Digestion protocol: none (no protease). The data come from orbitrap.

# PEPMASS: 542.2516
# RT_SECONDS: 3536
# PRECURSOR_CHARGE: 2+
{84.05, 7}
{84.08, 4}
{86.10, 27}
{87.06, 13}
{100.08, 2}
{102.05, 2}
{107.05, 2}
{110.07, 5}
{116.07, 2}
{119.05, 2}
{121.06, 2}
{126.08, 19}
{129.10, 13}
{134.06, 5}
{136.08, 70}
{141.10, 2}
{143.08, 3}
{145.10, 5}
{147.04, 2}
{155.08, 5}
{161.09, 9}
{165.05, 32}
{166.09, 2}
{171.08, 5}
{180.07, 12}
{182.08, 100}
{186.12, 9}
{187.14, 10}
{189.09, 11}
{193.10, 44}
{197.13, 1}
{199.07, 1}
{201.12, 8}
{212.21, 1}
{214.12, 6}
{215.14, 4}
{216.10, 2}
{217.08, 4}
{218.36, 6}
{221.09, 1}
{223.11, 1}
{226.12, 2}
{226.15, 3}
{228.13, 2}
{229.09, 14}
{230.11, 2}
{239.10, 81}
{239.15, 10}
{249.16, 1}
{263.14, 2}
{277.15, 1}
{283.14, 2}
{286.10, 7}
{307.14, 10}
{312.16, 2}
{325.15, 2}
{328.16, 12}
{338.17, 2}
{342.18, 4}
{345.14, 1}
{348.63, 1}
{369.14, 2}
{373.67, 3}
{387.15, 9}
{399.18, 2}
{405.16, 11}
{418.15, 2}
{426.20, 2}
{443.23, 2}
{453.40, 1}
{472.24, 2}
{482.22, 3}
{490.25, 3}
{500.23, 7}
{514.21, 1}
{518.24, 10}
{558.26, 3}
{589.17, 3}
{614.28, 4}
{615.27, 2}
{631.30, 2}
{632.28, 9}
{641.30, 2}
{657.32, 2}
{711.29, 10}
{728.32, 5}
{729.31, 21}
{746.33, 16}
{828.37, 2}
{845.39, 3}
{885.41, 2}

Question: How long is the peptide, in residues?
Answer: 10 amino acid residues.

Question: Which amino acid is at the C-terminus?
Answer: Y, that is, tyrosine.

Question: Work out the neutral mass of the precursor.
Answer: It is 1082.489 Da, since (m/z − 1.00728) × 2 gives that value.

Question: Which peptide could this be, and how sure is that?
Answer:
  TSDTLNNVGY, probability 0.99

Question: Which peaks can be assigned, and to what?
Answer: 86.10 = imm. L/I; 87.06 = imm. N; 136.08 = imm. Y; 161.09 = a2; 171.08 = b2-H2O; 182.08 = y1; 186.12 = internal NV-CO; 187.14 = internal TL-CO; 189.09 = b2; 197.13 = internal TL-H2O; 199.07 = internal DT-H2O; 214.12 = internal NV; 215.14 = internal TL; 217.08 = internal DT; 221.09 = y2-H2O; 228.13 = internal LN; 229.09 = internal NN; 239.10 = y2; 286.10 = b3-H2O; 328.16 = internal NNV; 338.17 = y3; 342.18 = internal LNN; 387.15 = b4-H2O; 405.16 = b4; 443.23 = internal TLNN; 500.23 = b5-H2O; 518.24 = b5; 614.28 = b6-H2O; 615.27 = b6-NH3; 632.28 = b6; 728.32 = b7-H2O; 729.31 = b7-NH3; 746.33 = b7; 828.37 = b8-NH3; 845.39 = b8; 885.41 = b9-NH3

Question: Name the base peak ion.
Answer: m/z 182.08: y1, the last residue (Y), charge 1+.

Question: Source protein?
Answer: Leucine-rich repeat flightless-interacting protein 1 (LRRFIP1, Q32MZ4), residues 265 to 274.

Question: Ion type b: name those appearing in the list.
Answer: b2, b4, b5, b6, b7 and b8.

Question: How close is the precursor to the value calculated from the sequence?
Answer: We calculate m/z 542.2513, so the error is +0.6 ppm.